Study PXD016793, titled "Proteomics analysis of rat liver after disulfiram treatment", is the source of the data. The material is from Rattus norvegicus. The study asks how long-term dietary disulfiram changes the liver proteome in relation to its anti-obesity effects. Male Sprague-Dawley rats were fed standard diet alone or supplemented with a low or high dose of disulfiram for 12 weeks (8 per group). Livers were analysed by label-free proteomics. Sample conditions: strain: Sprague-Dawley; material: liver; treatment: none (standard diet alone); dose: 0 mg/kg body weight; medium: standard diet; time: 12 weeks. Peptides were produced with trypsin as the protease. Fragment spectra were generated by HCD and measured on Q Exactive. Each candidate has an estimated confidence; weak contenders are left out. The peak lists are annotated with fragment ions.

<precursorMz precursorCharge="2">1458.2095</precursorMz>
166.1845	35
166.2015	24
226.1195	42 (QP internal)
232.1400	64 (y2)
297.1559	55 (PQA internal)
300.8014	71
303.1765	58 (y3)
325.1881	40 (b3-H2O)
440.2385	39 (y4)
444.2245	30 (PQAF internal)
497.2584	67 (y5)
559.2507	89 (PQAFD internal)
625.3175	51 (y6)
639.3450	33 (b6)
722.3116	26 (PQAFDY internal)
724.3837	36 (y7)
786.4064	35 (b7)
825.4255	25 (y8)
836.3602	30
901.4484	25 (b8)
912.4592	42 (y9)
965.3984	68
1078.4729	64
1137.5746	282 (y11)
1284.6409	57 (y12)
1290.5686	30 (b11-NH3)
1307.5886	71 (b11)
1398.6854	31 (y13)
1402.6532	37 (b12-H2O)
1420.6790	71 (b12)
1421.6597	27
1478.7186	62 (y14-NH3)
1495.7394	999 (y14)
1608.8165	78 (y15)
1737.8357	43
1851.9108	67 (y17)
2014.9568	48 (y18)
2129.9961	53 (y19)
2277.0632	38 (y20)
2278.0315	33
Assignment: LTQPQAFDYNEIPNFPQSTVQGHAGR
Certainty: 0.99
PTMs: none
Monoisotopic mass: 2914.3998 Da
Matched intensity: 87%
Bonds covered: 17 of 25
Organism: Rattus norvegicus
Measured neutral mass: 2914.404 Da
Order not fixed by the main ion series: L1-A6, N10-E11, P16-Q17, G25-R26